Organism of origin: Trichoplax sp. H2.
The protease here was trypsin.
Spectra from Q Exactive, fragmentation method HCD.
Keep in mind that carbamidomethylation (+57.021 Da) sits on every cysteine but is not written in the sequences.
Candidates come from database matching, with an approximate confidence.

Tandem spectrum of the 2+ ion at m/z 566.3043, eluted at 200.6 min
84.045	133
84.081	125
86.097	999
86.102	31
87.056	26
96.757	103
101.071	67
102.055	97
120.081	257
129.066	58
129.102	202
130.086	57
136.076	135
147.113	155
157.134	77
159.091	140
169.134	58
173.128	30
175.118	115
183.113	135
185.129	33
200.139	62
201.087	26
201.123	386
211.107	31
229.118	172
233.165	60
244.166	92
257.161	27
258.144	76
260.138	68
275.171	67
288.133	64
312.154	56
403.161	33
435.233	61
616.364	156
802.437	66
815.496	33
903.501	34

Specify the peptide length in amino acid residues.
Peptide length = 9 residues.

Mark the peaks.
147.113 y1; 275.171 y2; 616.364 y5; 802.437 y6; 903.501 y7; 229.118 b2; 129.102 y1-H2O; 130.086 y1-NH3; 257.161 y2-H2O; 258.144 y2-NH3; 211.107 b2-H2O; 312.154 b3-H2O; 102.055 a1; 201.123 a2; 260.138 internal TW-CO; 288.133 internal TW; 403.161 internal TWD; 84.045 immonium E-H2O; 84.081 immonium K-NH3; 86.097 immonium L/I; 101.071 immonium Q; 159.091 immonium W

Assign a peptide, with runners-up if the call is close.
1. EVTWDLIQK, probability 0.99

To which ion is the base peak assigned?
The annotation at m/z 86.097 is immonium L/I, which stands for the immonium ion of leucine or isoleucine.